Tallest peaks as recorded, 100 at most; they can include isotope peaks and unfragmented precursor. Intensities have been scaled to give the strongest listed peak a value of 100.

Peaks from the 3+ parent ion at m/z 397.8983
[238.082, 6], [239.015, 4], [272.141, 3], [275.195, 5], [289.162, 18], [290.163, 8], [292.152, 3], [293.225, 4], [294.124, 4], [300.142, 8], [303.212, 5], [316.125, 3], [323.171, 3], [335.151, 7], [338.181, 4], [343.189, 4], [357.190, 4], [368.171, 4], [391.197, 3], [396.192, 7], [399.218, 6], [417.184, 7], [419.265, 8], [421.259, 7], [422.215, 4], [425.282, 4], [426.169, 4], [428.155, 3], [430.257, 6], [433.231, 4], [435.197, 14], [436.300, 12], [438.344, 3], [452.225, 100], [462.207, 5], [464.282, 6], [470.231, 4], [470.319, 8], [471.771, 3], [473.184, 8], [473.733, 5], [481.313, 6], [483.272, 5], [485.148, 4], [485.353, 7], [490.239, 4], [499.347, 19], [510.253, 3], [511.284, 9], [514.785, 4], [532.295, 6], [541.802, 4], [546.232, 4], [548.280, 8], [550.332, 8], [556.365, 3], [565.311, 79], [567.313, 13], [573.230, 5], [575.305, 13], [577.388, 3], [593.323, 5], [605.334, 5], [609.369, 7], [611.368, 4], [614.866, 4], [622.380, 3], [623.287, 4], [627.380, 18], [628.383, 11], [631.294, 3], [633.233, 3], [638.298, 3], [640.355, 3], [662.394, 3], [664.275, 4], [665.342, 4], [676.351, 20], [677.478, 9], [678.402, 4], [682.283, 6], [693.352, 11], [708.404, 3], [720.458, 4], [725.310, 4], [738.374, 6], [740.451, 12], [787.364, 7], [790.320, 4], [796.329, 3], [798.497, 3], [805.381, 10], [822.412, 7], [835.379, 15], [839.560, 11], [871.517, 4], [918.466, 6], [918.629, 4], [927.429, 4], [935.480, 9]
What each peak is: [(289.162, "y2"), (452.225, "y3"), (565.311, "y4"), (822.412, "y6"), (935.480, "y7"), (532.295, "y8++"), (627.380, "b5"), (435.197, "y3-NH3"), (548.280, "y4-NH3"), (676.351, "y5-NH3"), (805.381, "y6-NH3"), (918.466, "y7-NH3"), (481.313, "b4-H2O"), (609.369, "b5-H2O"), (391.197, "LYN internal"), (290.163, "y2 M+1"), (628.383, "b5 M+1")]
Candidate: KKLEQLYNR [0.99]
Calculated mass: 1190.6772 Da
Precursor error: -3.4 ppm
Bonds covered: 6 of 8
Source protein: DCN1-like protein 1 (DCUN1D1, Q96GG9)
Location: 63-71
Measured neutral mass: 1190.673 Da
Order taken from the database: E4-Q5, N8-R9

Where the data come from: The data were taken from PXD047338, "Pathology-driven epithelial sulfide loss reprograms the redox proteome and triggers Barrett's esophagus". Sample organism: Homo sapiens. Sample conditions: material: esophageal biopsy. The digest was prepared with trypsin. The instrument in this experiment was timsTOF Pro 2.